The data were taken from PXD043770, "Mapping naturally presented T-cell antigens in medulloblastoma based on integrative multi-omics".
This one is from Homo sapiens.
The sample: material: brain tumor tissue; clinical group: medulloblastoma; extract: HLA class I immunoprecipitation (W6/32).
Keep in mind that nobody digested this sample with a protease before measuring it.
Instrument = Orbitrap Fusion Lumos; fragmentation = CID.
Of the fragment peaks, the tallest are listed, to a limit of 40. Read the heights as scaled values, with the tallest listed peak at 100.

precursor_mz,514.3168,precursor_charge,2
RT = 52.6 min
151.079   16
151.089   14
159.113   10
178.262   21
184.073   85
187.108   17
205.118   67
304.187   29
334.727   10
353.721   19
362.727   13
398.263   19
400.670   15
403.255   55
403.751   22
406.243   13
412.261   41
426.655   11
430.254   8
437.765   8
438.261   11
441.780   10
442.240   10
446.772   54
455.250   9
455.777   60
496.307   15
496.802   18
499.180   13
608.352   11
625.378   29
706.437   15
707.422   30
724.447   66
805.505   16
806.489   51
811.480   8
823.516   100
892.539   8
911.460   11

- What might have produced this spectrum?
  QQRLVVVSV, 99%

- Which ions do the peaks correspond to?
  y2 205.118 | y3 304.187 | y4 403.255 | b5 625.378 | b6 724.447 | b6²⁺ 362.727 | b7 823.516 | b7²⁺ 412.261 | b8²⁺ 455.777 | y2-H2O 187.108 | b5-NH3 608.352 | b6-H2O 706.437 | b6-NH3 707.422 | b6-H2O²⁺ 353.721 | b7-H2O 805.505 | b7-NH3 806.489 | b7-NH3²⁺ 403.751 | b8-H2O 892.539 | b8-H2O²⁺ 446.772

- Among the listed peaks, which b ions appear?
  b5, b6, b7 and b8.

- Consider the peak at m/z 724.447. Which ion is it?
  The ion at m/z 724.447 is b6, corresponding to the first 6 residues (QQRLVV), charge 1+.